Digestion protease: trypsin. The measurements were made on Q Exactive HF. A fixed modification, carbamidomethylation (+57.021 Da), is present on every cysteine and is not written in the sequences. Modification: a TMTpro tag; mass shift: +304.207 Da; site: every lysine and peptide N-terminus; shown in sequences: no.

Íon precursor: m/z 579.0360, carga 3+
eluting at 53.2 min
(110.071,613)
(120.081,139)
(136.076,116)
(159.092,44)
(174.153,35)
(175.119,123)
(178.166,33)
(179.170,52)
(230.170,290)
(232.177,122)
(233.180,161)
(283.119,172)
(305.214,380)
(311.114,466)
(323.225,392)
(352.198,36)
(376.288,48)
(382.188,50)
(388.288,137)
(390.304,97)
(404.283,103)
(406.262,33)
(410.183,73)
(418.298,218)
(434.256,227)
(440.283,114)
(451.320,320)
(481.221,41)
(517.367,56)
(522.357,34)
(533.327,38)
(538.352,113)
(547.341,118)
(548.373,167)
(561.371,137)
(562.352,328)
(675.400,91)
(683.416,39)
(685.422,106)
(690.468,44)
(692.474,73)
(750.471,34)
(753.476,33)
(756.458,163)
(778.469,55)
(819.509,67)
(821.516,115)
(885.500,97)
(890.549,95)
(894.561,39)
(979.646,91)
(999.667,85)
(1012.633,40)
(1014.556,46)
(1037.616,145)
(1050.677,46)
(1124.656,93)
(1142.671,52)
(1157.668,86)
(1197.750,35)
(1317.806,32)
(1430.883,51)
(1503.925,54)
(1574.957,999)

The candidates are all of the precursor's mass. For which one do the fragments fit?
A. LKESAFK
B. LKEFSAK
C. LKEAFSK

C, which is LKEAFSK. Looking at matched b and y ions, we get 6 for A, 7 for B and 10 for C.

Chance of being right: 99%
Peak annotations:
305.214 → whole tag
451.320 → y1
418.298 → b1
756.458 → y4
120.081 → F immonium
538.352 → y2
685.422 → y3
885.500 → y5
390.304 → a1
979.646 → b3
1050.677 → b4
1197.750 → b5
1317.806 → y6